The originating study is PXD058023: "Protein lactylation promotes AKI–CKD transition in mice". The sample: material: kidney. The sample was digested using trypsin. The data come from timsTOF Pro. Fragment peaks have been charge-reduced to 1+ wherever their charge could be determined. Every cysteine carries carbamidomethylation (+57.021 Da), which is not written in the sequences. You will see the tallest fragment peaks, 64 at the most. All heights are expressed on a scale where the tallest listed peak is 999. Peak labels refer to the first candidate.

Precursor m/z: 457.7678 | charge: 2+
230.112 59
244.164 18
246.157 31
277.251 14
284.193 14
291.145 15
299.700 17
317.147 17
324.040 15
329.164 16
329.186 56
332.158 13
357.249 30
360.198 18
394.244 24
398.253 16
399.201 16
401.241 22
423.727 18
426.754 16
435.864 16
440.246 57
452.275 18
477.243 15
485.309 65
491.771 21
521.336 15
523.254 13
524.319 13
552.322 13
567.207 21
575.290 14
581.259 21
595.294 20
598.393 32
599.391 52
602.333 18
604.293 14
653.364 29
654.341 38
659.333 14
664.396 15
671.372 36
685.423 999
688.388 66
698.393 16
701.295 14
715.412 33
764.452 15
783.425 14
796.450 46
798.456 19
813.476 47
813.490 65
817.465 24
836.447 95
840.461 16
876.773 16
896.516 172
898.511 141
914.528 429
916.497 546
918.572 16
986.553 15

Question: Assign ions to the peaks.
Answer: 244.164 = y2+; 357.249 = y3+; 485.309 = y4+; 598.393 = y5+; 299.700 = y5++; 685.423 = y6+; 813.490 = y7+; 230.112 = b2+; 317.147 = b3+; 671.372 = b6+; 796.450 = y7-NH3+; 653.364 = b6-H2O+; 654.341 = b6-NH3+; 914.528 = prec+

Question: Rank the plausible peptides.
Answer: TQSLQLPK, 98%

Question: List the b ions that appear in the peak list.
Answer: b2, b3 and b6.

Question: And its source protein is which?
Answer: Threonine synthase-like 2 (Thnsl2, Q80W22), residues 347 to 354.

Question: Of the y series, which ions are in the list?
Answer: y2, y3, y4, y5, y6 and y7.

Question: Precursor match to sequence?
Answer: Theoretical m/z = 457.7689, thus error = -2.4 ppm.